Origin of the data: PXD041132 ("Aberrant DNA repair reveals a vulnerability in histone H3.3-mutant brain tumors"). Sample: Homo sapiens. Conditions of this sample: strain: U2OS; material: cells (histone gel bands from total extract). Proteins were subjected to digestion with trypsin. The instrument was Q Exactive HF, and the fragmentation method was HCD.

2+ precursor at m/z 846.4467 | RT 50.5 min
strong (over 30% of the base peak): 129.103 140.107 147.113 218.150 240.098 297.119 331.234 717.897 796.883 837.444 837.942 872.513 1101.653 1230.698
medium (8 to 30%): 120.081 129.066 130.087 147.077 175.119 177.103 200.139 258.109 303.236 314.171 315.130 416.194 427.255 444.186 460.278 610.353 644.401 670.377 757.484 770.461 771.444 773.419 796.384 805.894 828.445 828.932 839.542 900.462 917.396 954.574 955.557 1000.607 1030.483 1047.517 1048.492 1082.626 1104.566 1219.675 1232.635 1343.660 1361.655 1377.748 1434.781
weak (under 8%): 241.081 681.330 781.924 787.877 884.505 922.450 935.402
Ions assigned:
* 120.081 = immonium F
* 129.103 = y1-H2O
* 130.087 = y1-NH3
* 147.113 = y1
* 200.139 = y2-H2O
* 218.150 = y2
* 240.098 = b2-H2O
* 241.081 = b2-NH3
* 258.109 = b2
* 297.119 = b3-H2O
* 314.171 = K(+56.03)E internal
* 315.130 = b3
* 331.234 = y3
* 427.255 = IK(+56.03)E internal
* 444.186 = b4-H2O
* 460.278 = y4
* 644.401 = y5
* 681.330 = b11++
* 717.897 = y12++
* 757.484 = y6
* 773.419 = y13-NH3++
* 781.924 = y13++
* 837.444 = p-H2O++
* 837.942 = p-NH3++
* 872.513 = y7
* 917.396 = b8-H2O
* 935.402 = b8
* 1000.607 = y8
* 1030.483 = b9-H2O
* 1048.492 = b9
* 1101.653 = y9
* 1230.698 = y10
* 1232.635 = b10
* 1343.660 = b11-H2O
* 1361.655 = b11
* 1377.748 = y11
* 1434.781 = y12
Best candidate: EQGFETKDIK(+56.03)EIAK [probable, 90%]
Modified residues: propionylation on K10; Formula: C75H122N18O26; Intensity explained: 69%; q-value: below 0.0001; Protein match: Adenosine kinase (ADK, P55263); Position in protein: 250-263; Order not shown by the fragments: none